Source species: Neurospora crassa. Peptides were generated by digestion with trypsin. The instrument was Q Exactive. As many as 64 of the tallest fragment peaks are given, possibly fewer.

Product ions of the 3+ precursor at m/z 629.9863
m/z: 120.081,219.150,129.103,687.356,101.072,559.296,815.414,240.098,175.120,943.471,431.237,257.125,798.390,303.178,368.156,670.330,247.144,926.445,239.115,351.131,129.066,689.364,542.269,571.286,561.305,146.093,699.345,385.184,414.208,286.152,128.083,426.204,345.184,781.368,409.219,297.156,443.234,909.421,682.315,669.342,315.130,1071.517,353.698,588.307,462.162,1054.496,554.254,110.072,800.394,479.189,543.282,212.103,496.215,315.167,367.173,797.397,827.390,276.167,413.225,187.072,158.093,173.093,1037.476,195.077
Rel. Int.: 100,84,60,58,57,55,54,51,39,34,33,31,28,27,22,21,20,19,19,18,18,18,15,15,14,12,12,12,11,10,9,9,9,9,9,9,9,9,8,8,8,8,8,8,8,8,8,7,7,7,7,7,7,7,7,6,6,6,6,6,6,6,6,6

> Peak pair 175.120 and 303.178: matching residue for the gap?
The interval measures 128.058 and matches glutamine (Q), residue mass 128.059.

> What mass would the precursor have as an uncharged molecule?
It is 1886.937 Da, since (m/z − 1.00728) × 3 gives that value.

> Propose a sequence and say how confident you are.
FVKGEQQQQQQQQQR, confident

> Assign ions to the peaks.
y1 (175.120), y2 (303.178), y3 (431.237), y4 (559.296), y5 (687.356), y6 (815.414), y7 (943.471), b2 (247.144), b5 (561.305), b6 (689.364), b6^2 (345.184), b7^2 (409.219), y1-NH3 (158.093), y2-NH3 (286.152), y3-H2O (413.225), y3-NH3 (414.208), y4-NH3 (542.269), y5-NH3 (670.330), y6-NH3 (798.390), y7-NH3 (926.445), y8-NH3 (1054.496), b7-NH3 (800.394), a2 (219.150), GE internal (187.072), QQ internal (257.125), KGE-H2O internal (297.156), GEQ internal (315.130), KGE internal (315.167), QQQ internal (385.184), imm. Q (101.072), imm. F (120.081)